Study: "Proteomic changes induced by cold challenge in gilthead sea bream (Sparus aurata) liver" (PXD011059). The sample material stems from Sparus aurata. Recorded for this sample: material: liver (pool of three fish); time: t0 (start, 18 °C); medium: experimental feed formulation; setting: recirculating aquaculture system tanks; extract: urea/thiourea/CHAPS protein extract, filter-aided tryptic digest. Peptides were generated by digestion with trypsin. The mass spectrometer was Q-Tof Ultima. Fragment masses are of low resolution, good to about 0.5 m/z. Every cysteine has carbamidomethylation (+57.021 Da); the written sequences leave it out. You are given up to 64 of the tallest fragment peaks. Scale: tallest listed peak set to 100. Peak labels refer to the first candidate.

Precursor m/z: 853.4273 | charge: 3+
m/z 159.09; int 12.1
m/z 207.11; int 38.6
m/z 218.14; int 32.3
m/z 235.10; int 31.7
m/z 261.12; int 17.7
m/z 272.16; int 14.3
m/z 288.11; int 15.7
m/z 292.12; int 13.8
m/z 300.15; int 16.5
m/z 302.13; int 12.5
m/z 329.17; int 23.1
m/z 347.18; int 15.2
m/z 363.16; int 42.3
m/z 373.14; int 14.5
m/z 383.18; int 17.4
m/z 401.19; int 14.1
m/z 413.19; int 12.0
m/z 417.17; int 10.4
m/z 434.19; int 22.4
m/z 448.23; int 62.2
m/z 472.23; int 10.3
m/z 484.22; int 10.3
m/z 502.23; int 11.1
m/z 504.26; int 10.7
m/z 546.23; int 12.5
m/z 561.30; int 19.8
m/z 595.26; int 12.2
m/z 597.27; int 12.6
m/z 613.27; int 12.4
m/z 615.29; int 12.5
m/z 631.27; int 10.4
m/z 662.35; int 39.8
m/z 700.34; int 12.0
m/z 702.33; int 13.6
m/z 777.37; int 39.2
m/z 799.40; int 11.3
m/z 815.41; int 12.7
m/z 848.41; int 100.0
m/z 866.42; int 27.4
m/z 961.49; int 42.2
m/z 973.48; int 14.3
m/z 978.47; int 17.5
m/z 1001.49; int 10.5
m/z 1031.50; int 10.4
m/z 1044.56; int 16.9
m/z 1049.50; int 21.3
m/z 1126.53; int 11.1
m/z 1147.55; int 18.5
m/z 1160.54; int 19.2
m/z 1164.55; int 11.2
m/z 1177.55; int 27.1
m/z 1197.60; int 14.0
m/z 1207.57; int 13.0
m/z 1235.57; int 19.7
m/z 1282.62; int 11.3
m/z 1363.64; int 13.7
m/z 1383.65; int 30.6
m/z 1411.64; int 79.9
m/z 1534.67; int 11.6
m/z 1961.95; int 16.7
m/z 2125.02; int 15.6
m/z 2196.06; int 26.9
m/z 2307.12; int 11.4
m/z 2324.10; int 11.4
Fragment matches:
* 218.14 = y2
* 347.18 = y3
* 448.23 = y4
* 561.30 = y5
* 662.35 = y6
* 777.37 = y7
* 848.41 = y8
* 961.49 = y9
* 1147.55 = y10
* 1961.95 = y17
* 2125.02 = y18
* 2196.06 = y19
* 2324.10 = y20
* 235.10 = b2
* 363.16 = b3
* 434.19 = b4
* 597.27 = b5
* 866.42 = b7
* 1126.53 = b9
* 613.27 = b10++
* 1282.62 = b11
* 1411.64 = b12
* 799.40 = b13++
* 329.17 = y3-H2O
* 2307.12 = y20-NH3
* 417.17 = b4-NH3
* 1207.57 = b10-H2O
* 207.11 = a2
* 1197.60 = a10 or b21-H2O++
* 1235.57 = y21-NH3++ or y21-H2O++
* 159.09 = immonium W
Match: AYQAYLRPYVGEWLADTITEAK
Probability: 99%
Modifications: none
Molecular formula: C119H176N28O35
Monoisotopic mass: 2557.2853 Da
Backbone bonds with an ion: 17 of 21
From protein: Apolipoprotein A-II (apoa2, A0A671WM58)
Organism: Sparus aurata
Precursor neutral mass: 2557.260 Da
Termini: one end was not made by the enzyme
Order not shown by the fragments: A1-Y2, L6-R7, P8-Y9, A21-K22